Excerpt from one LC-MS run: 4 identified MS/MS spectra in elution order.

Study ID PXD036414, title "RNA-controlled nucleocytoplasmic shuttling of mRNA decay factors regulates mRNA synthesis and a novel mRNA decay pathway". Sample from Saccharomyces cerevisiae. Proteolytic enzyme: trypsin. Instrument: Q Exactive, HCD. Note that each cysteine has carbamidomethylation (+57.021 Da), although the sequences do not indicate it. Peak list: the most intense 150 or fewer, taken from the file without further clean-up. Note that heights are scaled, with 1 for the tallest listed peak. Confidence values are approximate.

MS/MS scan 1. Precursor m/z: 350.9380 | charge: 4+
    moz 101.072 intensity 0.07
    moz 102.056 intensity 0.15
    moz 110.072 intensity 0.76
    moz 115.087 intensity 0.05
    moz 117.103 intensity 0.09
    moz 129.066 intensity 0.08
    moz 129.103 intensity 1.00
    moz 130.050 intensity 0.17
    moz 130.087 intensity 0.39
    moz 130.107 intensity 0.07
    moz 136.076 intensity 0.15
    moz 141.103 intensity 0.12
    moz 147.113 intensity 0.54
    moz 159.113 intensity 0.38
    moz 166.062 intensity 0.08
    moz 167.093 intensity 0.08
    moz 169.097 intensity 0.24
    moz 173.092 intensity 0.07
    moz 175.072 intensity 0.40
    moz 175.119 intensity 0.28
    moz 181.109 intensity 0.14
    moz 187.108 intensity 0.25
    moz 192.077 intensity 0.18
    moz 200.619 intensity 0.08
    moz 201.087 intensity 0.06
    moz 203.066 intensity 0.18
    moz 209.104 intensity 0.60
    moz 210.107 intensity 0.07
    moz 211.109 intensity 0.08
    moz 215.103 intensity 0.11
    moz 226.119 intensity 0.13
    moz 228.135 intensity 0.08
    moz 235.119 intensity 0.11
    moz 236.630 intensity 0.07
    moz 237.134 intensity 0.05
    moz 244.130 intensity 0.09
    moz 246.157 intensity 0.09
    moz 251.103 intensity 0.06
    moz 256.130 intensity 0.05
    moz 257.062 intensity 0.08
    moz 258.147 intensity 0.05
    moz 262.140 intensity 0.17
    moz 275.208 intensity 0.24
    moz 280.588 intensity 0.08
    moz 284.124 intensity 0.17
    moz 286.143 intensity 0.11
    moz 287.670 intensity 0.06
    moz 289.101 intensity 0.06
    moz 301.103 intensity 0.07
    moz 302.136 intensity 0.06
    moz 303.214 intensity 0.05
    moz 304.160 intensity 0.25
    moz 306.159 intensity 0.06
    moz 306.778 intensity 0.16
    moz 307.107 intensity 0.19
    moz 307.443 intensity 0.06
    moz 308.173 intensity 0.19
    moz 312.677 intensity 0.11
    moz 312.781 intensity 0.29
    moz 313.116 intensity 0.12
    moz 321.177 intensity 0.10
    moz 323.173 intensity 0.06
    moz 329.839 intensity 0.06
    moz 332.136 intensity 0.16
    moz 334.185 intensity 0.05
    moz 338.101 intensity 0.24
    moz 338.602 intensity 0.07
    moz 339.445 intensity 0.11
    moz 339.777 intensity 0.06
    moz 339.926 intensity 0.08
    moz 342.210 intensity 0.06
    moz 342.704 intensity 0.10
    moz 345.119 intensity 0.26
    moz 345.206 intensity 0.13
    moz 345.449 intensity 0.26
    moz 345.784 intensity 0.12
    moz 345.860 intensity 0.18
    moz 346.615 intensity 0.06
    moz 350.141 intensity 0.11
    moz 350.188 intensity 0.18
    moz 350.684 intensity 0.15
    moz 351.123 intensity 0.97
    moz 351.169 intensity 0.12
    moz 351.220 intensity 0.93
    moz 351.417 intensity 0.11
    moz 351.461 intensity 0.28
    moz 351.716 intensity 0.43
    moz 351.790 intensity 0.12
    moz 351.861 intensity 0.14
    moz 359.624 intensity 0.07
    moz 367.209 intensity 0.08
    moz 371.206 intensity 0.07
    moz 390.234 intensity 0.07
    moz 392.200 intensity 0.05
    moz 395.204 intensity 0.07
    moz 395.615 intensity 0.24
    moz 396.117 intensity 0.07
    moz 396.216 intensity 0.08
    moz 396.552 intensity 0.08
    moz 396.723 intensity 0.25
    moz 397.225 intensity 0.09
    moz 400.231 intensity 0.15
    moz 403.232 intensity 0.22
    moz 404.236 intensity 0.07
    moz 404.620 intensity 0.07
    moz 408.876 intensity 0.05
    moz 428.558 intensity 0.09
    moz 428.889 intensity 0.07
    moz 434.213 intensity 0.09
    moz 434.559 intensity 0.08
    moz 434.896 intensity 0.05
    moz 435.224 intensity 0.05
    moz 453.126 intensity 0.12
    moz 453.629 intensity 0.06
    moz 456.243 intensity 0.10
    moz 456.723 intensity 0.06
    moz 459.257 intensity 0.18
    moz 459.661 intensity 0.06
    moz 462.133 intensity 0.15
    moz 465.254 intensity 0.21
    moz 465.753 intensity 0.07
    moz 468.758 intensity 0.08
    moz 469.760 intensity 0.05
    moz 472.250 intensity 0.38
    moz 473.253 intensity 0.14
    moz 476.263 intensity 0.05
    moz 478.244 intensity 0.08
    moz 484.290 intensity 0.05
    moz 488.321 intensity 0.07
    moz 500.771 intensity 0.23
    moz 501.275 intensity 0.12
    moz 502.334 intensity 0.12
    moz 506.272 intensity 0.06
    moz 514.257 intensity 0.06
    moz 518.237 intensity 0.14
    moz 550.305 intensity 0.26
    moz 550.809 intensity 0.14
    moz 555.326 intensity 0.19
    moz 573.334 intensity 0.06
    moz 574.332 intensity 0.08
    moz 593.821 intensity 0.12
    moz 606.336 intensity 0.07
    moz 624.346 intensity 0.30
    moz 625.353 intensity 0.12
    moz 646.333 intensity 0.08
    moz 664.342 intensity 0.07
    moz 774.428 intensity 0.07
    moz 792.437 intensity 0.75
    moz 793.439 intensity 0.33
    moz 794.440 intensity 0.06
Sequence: VDSVAHPAPHDKK
Estimated confidence: 0.99
Chemical formula: C61H97N19O19 | Precursor mass error: +1.5 ppm | Neutral mass: 1399.723 Da | Order not shown by the fragments: P7-A8, P9-H10
Fragment annotation: 110.072 [Imm-H]; 129.103 [y1-H2O+]; 130.087 [y1-NH3+]; 130.107 [y1-H2O+ M+1]; 147.113 [y1+]; 187.108 [a2+]; 215.103 [b2+]; 258.147 [internal SVA]; 275.208 [y2+]; 284.124 [b3-H2O+]; 302.136 [b3+]; 304.160 [y5-NH3++]; 306.159 [internal AHP]; 308.173 [internal VAH]; 312.677 [y5++]; 334.185 [y9+++]; 367.209 [y10+++]; 390.234 [y3+]; 395.204 [internal SVAH]; 396.216 [y11+++]; 396.552 [y11+++ M+1]; 396.723 [y7++]; 397.225 [y7++ M+1]; 434.559 [y12+++]; 434.896 [y12+++ M+1]; 456.243 [y8-H2O++]; 465.254 [y8++]; 465.753 [y8++ M+1]; 478.244 [internal PHDK]; 500.771 [y9++]; 501.275 [y9++ M+1]; 518.237 [internal PAPHD]; 550.305 [y10++]; 550.809 [y10++ M+1]; 593.821 [y11++]; 606.336 [y5-H2O+]; 624.346 [y5+]; 625.353 [y5+ M+1]; 646.333 [internal PAPHDK]; 774.428 [y7-H2O+]; 792.437 [y7+]; 793.439 [y7+ M+1]; 794.440 [y7+ M+2]

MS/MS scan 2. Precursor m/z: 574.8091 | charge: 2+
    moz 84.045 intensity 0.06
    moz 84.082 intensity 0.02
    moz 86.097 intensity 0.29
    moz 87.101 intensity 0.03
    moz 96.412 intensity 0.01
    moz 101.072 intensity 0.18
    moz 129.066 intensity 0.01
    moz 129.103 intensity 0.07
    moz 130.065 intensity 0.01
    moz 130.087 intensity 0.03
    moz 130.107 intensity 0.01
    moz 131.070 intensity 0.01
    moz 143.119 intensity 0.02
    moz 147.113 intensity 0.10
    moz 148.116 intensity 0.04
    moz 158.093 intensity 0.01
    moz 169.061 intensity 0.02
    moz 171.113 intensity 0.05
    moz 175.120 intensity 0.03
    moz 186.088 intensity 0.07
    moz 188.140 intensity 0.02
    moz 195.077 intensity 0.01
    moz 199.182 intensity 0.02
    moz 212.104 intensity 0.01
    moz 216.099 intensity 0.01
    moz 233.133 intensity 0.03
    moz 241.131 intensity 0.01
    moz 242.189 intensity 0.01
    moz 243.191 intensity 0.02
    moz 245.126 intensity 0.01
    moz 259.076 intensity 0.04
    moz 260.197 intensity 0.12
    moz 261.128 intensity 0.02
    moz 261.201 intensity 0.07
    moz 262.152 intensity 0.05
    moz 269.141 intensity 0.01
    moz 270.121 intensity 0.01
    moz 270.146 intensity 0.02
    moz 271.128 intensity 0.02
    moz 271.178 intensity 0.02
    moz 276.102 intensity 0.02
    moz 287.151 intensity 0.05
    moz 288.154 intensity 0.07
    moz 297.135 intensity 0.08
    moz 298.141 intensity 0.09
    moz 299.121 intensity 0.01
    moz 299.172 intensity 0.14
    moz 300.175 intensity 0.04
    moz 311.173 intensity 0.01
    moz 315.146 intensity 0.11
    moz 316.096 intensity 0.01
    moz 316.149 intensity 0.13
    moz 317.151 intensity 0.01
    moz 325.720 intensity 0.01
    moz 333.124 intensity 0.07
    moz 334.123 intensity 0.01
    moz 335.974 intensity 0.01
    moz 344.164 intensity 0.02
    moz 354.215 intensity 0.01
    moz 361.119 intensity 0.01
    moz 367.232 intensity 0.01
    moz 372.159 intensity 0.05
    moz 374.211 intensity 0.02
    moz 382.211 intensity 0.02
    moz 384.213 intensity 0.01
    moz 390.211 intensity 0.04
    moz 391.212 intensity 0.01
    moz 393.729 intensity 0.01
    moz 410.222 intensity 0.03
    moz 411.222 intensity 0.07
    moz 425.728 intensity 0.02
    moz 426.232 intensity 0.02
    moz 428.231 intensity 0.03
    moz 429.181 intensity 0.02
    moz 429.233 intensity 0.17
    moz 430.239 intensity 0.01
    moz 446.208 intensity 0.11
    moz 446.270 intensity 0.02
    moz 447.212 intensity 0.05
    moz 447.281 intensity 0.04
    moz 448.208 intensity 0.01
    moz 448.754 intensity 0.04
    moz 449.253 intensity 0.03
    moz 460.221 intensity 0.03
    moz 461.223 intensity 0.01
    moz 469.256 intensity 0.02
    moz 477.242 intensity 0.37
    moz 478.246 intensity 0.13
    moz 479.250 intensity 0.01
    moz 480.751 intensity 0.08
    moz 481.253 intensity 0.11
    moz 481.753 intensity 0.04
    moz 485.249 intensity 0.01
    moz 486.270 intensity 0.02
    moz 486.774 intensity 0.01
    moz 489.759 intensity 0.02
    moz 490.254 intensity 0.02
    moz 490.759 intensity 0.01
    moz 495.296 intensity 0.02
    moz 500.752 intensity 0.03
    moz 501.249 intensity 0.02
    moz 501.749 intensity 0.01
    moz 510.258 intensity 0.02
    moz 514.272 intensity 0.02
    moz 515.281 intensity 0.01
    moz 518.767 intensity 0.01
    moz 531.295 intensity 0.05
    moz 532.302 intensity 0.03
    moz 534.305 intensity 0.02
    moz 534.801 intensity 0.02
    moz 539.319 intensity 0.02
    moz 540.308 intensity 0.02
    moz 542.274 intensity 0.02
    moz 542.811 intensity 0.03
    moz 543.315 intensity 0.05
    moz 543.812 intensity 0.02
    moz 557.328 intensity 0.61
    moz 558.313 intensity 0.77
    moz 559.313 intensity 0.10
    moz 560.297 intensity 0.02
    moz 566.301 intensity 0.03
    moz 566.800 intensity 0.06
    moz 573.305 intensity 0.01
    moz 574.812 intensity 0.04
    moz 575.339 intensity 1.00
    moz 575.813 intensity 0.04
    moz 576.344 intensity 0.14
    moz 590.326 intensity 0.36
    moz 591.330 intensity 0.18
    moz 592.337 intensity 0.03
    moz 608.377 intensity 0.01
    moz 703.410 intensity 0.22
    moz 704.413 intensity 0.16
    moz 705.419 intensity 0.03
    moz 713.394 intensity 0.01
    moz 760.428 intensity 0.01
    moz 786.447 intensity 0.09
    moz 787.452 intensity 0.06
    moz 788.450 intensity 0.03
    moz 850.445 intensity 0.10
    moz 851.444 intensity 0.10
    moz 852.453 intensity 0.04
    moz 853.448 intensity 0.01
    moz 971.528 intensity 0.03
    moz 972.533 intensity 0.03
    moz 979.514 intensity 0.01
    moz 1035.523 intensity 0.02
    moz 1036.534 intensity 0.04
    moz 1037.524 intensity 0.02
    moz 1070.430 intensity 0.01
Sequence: LGQM[Oxidation]IISQSR
Estimated confidence: 0.99
Chemical formula: C47H85N15O16S | Precursor mass error: +1.5 ppm | Neutral mass: 1147.604 Da | Order not shown by the fragments: none
Fragment annotation: 84.045 [Imm-Q-NH3]; 86.097 [Imm-L/I]; 87.101 [Imm-L/I M+1]; 101.072 [Imm-Q]; 143.119 [a2+]; 158.093 [y1-NH3+]; 171.113 [b2+]; 175.120 [y1+]; 245.126 [y2-NH3+]; 262.152 [y2+]; 271.178 [a3+]; 287.151 [y5-NH3++]; 299.172 [b3+]; 300.175 [b3+ M+1]; 333.124 [internal GQM[Oxidation]]; 374.211 [internal M[Oxidation]II]; 382.211 [b4-CH4SO+]; 390.211 [y3+]; 391.212 [y3+ M+1]; 393.729 [y7-CH4SO++]; 425.728 [y7++]; 426.232 [y7++ M+1]; 429.181 [b4-NH3+]; 446.208 [b4+]; 447.212 [b4+ M+1]; 460.221 [y4-NH3+]; 461.223 [y4-NH3+ M+1]; 477.242 [y4+]; 478.246 [y4+ M+1]; 479.250 [y4+ M+2]; 480.751 [y8-H2O++]; 489.759 [y8++]; 495.296 [b5-CH4SO+]; 542.811 [p-CH4SO++]; 566.301 [p-NH3++]; 574.812 [p++]; 590.326 [y5+]; 591.330 [y5+ M+1]; 592.337 [y5+ M+2]; 608.377 [b6-CH4SO+]; 703.410 [y6+]; 704.413 [y6+ M+1]; 705.419 [y6+ M+2]; 786.447 [y7-CH4SO+]; 787.452 [y7-CH4SO+ M+1]; 788.450 [y7-CH4SO+ M+2]; 850.445 [y7+]; 851.444 [y7+ M+1]; 852.453 [y7+ M+2]; 853.448 [y7+ M+3]; 971.528 [y9-CH4SO+]; 972.533 [y9-CH4SO+ M+1]; 1035.523 [y9+]

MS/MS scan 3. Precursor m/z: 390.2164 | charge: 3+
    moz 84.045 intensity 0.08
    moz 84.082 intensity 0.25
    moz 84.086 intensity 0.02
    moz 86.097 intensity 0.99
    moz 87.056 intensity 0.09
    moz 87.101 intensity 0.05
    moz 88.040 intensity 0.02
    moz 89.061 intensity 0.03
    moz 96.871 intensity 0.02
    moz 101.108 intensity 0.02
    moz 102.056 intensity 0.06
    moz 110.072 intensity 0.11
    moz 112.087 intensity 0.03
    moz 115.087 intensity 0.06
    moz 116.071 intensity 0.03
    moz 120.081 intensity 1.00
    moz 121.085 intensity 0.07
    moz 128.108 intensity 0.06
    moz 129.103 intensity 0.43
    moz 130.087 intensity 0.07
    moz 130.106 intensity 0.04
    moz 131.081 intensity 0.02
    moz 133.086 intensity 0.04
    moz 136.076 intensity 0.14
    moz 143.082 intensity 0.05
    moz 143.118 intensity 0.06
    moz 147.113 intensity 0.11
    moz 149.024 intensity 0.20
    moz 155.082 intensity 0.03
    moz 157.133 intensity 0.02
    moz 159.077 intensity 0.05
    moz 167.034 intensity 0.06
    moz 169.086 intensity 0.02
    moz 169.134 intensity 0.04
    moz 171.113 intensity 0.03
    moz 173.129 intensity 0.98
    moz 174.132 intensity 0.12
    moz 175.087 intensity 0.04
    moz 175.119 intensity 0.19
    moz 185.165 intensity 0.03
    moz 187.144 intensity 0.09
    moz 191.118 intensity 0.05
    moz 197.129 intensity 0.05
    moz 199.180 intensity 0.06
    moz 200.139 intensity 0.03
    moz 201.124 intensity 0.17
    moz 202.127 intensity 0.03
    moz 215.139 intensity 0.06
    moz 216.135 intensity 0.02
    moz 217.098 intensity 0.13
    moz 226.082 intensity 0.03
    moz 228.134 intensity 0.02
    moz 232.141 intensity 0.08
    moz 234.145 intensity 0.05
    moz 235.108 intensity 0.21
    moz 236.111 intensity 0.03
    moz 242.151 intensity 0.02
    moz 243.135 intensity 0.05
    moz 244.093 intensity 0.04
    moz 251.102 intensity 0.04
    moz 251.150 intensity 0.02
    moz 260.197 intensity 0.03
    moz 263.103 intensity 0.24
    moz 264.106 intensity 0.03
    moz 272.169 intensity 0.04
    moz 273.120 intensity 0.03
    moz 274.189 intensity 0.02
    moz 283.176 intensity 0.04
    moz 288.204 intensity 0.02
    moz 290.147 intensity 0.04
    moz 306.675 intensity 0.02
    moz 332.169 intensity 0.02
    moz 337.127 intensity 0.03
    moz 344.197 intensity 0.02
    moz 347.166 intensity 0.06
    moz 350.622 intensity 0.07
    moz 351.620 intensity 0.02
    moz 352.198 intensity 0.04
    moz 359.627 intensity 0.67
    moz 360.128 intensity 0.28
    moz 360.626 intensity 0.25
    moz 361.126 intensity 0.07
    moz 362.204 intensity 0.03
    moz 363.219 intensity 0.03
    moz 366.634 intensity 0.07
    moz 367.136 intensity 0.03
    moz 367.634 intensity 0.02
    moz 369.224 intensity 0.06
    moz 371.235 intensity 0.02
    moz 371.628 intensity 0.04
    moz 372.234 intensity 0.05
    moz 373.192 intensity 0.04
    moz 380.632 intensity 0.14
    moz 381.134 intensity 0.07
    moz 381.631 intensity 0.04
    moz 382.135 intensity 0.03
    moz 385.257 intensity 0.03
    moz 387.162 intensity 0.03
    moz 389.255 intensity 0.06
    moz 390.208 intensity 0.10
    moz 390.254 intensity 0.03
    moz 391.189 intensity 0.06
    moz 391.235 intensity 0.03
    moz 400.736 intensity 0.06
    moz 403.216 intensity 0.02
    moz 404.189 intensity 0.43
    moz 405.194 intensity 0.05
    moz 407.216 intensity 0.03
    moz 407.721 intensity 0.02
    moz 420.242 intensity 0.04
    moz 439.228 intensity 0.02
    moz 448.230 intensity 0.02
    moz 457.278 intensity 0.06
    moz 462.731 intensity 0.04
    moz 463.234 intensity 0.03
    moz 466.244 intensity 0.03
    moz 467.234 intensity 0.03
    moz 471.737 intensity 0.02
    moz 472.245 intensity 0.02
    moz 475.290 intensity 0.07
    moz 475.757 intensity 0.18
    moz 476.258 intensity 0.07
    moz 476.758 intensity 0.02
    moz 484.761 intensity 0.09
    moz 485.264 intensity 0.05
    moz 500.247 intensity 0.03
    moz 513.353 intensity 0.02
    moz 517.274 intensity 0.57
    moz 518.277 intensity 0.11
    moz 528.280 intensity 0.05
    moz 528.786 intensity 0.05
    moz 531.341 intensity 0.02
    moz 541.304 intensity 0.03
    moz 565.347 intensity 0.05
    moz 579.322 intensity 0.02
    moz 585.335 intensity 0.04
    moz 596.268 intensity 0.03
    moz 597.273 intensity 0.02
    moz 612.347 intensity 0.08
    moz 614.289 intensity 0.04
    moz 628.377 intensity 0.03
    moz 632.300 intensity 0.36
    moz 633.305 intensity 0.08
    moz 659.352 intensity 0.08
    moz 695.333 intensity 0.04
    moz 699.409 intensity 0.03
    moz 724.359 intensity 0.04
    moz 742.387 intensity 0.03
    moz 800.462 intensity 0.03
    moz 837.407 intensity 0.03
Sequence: SLENLHLQSK
Estimated confidence: 0.99
Chemical formula: C50H85N15O17 | Precursor mass error: +2.2 ppm | Neutral mass: 1167.627 Da | Order not shown by the fragments: none
Fragment annotation: 84.045 [Imm-E-H2O]; 84.082 [Imm-K-NH3]; 86.097 [Imm-L/I]; 87.056 [Imm-N]; 87.101 [Imm-L/I M+1]; 101.108 [Imm-K]; 102.056 [Imm-E]; 110.072 [Imm-H]; 129.103 [y1-H2O+]; 130.087 [y1-NH3+]; 130.106 [y1-H2O+ M+1]; 147.113 [y1+]; 173.129 [a2+]; 174.132 [a2+ M+1]; 201.124 [b2+]; 202.127 [b2+ M+1]; 216.135 [y2-H2O+]; 234.145 [y2+]; 306.675 [y5++]; 344.197 [y3-H2O+]; 362.204 [y3+]; 363.219 [y6++]; 420.242 [y7++]; 457.278 [y4-H2O+]; 466.244 [internal HLQS]; 475.290 [y4+]; 475.757 [y8-H2O++]; 476.258 [y8-H2O++ M+1]; 476.758 [y8-H2O++ M+2]; 484.761 [y8++]; 485.264 [y8++ M+1]; 541.304 [y9++]; 612.347 [y5+]

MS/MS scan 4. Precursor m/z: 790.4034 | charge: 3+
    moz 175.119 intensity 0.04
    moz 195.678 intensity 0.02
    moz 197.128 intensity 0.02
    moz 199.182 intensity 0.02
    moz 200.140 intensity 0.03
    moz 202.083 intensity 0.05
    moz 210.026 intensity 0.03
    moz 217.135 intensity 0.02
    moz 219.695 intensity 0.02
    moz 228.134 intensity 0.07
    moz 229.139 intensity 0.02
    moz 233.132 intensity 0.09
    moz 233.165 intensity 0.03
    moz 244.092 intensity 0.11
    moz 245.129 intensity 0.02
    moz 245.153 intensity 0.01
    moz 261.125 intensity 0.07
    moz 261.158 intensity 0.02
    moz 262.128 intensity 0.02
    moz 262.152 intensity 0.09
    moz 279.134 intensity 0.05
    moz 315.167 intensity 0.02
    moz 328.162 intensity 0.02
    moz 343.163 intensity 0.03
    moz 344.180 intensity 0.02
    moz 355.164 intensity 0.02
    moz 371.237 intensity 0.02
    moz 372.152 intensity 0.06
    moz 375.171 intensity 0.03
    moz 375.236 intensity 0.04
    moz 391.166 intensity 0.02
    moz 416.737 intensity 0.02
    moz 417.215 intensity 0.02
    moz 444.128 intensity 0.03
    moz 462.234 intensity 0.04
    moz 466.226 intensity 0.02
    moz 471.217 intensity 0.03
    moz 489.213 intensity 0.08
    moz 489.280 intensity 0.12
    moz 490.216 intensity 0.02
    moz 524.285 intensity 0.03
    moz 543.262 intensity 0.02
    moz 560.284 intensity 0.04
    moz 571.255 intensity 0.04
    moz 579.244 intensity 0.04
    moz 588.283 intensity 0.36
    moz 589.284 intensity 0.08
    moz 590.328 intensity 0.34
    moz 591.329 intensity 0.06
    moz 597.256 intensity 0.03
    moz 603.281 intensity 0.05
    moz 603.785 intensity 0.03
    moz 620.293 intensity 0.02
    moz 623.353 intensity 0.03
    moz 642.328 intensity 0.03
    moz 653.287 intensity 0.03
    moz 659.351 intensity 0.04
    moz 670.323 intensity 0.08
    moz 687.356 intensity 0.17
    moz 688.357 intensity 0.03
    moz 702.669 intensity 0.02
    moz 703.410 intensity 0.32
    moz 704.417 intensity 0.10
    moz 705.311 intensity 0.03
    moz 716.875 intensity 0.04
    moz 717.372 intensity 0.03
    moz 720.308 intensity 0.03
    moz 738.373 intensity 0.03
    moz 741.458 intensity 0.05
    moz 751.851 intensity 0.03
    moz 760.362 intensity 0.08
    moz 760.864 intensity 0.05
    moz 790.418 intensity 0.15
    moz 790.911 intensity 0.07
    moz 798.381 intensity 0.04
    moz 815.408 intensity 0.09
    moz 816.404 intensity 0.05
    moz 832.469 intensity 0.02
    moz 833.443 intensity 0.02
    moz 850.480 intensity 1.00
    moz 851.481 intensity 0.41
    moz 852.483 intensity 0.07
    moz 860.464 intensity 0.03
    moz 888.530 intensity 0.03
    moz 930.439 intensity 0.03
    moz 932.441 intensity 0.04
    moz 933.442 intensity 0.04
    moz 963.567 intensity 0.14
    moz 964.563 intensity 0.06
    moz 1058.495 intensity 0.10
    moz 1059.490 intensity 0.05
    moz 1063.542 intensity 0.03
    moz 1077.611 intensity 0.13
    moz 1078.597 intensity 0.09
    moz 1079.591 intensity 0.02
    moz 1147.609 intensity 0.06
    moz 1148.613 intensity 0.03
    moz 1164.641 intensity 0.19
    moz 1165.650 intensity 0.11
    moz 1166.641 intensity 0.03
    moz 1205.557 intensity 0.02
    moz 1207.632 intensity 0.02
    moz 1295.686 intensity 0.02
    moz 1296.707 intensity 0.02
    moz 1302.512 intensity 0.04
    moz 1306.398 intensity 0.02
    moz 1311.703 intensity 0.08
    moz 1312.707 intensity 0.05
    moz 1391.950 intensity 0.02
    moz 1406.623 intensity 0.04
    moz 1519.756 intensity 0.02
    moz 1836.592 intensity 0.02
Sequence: M[Oxidation]LNNVVQDQFSNIFLTNISR
Estimated confidence: 0.99
Chemical formula: C103H165N29O33S | Precursor mass error: +1.6 ppm | Neutral mass: 2368.188 Da | Order not shown by the fragments: M1-L2
Fragment annotation: 175.119 [y1+]; 197.128 [b2-CH4SO+]; 200.140 [internal LN-CO]; 202.083 [internal SN]; 228.134 [internal LN]; 229.139 [internal LN M+1]; 233.132 [a2+]; 244.092 [internal QD]; 261.125 [b2+]; 262.128 [b2+ M+1]; 262.152 [y2+]; 315.167 [internal SNI]; 328.162 [internal NNV]; 343.163 [internal VQD]; 372.152 [internal QDQ]; 375.171 [b3+]; 375.236 [y3+]; 416.737 [y7-H2O++]; 462.234 [internal FSNI]; 471.217 [internal VQDQ]; 489.213 [b4+]; 489.280 [y4+]; 490.216 [b4+ M+1]; 524.285 [b5-CH4SO+]; 560.284 [a5+]; 571.255 [b5-NH3+]; 588.283 [b5+]; 589.284 [b5+ M+1]; 590.328 [y5+]; 591.329 [y5+ M+1]; 623.353 [b6-CH4SO+]; 659.351 [a6+]; 670.323 [b6-NH3+]; 687.356 [b6+]; 688.357 [b6+ M+1]; 703.410 [y6+]; 704.417 [y6+ M+1]; 798.381 [b7-NH3+]; 815.408 [b7+]; 816.404 [b7+ M+1]; 832.469 [y7-H2O+]; 850.480 [y7+]; 851.481 [y7+ M+1]; 852.483 [y7+ M+2]; 930.439 [b8+]; 963.567 [y8+]; 964.563 [y8+ M+1]; 1058.495 [b9+]; 1059.490 [b9+ M+1]; 1077.611 [y9+]; 1147.609 [y10-NH3+]; 1148.613 [y10-NH3+ M+1]; 1164.641 [y10+]; 1165.650 [y10+ M+1]; 1205.557 [b10+]; 1311.703 [y11+]; 1312.707 [y11+ M+1]